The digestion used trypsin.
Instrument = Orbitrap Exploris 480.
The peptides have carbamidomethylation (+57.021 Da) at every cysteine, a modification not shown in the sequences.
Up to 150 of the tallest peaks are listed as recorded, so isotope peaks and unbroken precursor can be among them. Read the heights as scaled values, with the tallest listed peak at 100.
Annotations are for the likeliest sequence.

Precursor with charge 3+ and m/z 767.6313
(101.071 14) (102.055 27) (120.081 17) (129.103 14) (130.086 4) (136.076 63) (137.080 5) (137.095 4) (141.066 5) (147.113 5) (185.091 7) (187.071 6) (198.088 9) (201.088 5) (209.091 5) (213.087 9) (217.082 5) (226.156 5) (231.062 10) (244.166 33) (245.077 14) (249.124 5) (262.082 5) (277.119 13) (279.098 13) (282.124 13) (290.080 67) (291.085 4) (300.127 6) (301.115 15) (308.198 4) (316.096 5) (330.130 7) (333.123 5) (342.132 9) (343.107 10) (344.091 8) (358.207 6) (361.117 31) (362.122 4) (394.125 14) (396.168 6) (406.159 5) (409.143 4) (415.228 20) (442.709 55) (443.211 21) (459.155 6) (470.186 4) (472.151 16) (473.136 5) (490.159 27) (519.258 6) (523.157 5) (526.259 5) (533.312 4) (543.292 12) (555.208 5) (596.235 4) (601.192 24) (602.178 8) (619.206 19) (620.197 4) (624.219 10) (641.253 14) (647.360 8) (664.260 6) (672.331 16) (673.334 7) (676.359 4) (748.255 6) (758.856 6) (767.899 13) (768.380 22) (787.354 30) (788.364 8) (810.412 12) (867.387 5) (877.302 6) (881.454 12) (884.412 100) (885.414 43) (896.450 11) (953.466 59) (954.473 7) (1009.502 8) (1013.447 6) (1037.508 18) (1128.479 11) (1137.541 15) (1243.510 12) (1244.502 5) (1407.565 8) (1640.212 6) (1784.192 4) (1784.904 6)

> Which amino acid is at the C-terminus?
Residue: lysine (K).

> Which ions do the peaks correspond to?
147.11 -> y1 +K, 244.17 -> y2 +P, 358.21 -> y3 +N, 415.23 -> y4 +G, 543.29 -> y5 +Q, 672.33 -> y6 +E, 787.35 -> y7 +D, 884.41 -> y8 +P, 442.71 -> y8 2+, 1013.45 -> y9 +E, 1128.48 -> y10 +D, 1243.51 -> y11 +D, 290.08 -> b2 +[Formyl]-NM[Oxidation], 361.12 -> b3 +A, 490.16 -> b4 +E, 619.21 -> b5 +E, 129.10 -> y1-H2O, 130.09 -> y1-NH3, 226.16 -> y2-H2O, 526.26 -> y5-NH3, 867.39 -> y8-NH3, 343.11 -> b3-H2O, 344.09 -> b3-NH3, 472.15 -> b4-H2O, 473.14 -> b4-NH3, 555.21 -> b5-CH4SO, 601.19 -> b5-H2O, 602.18 -> b5-NH3, 748.26 -> b6-H2O, 877.30 -> b7-H2O, 262.08 -> a2, 333.12 -> a3, 185.09 -> internal PD-CO, 201.09 -> internal AE, 213.09 -> internal PD, 217.08 -> internal DE-CO, 231.06 -> internal DD, 245.08 -> internal DE, 249.12 -> internal EF-CO, 277.12 -> internal EF, 279.10 -> internal YD, 330.13 -> internal AEE, 342.13 -> internal DEP, 394.13 -> internal YDD, 406.16 -> internal EEF, 470.19 -> internal PDEQ, 641.25 -> internal PDEQGN, 101.07 -> immonium Q, 102.06 -> immonium E, 120.08 -> immonium F, 136.08 -> immonium Y, 137.08 -> immonium Y 13C, 291.09 -> b2 13C, 362.12 -> b3 13C, 443.21 -> y8 2+ 13C, 673.33 -> y6 13C, 788.36 -> y7 13C, 885.41 -> y8 13C, 1244.50 -> y11 13C

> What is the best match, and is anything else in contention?
[Formyl]-NM[Oxidation]AEEFEYDDEPDEQGNPK
Match confidence: strong

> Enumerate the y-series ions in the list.
y1, y2, y3, y4, y5, y6, y7, y8, y9, y10 and y11.

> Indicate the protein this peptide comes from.
Cytochrome c1, heme protein, mitochondrial (CYT1, P07143), residues 127 to 145.

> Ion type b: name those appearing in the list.
b2, b3, b4 and b5.

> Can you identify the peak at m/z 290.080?
You are looking at b2 at m/z 290.080, which corresponds to the first 2 residues (NM), charge 1+.